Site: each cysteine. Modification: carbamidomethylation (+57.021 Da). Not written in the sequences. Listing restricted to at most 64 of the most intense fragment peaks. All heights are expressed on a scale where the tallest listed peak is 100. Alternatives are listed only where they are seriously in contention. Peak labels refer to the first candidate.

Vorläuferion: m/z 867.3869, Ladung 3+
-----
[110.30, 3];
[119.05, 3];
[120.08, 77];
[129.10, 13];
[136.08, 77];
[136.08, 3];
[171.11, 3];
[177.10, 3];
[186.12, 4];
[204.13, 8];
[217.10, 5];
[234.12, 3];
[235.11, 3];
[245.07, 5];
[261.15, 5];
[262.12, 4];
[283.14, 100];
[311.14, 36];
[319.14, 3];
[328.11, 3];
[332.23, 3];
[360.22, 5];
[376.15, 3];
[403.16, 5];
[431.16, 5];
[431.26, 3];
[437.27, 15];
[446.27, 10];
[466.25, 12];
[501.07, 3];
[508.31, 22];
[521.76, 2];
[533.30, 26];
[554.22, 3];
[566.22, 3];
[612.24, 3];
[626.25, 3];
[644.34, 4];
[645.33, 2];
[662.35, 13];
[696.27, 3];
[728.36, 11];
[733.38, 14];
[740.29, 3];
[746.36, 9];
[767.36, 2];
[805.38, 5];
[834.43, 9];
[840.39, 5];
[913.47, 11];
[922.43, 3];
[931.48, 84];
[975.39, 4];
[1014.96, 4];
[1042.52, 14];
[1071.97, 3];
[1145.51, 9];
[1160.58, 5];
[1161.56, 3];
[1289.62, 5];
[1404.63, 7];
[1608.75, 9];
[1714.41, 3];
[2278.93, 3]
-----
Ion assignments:
y2 +GK	204.13
y3 +K	332.23
y5 +GG	446.27
y6 +S	533.30
y7 +E	662.35
y8 +A	733.38
y9 +T	834.43
y10 +P	931.48
y10^2+	466.25
y12 +TQ	1160.58
y13 +E	1289.62
y16 +GFD	1608.75
y17^2+ +A	840.39
y20^2+ +GEY	1014.96
y21^2+ +N	1071.97
y22^2+ +F	1145.51
b2 +FY	311.14
y1-H2O	129.10
y2-H2O	186.12
y7-H2O	644.34
y10-H2O	913.47
y11-NH3	1042.52
y11-NH3^2+	521.76
y15-H2O^2+	767.36
b5-NH3	612.24
b6-H2O	740.29
b8-NH3	975.39
a2	283.14
int FN-CO	234.12
int YA	235.11
int DE	245.07
int FN	262.12
int FNG	319.14
imm(F)	120.08
imm(Y)	136.08
Proposed peptide: FYFNGEYAGFDETQPTAESGGKGK
Match confidence: secure, 99%

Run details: Sample origin: Homo sapiens. Digestion protease: trypsin. Fragmentation | HCD.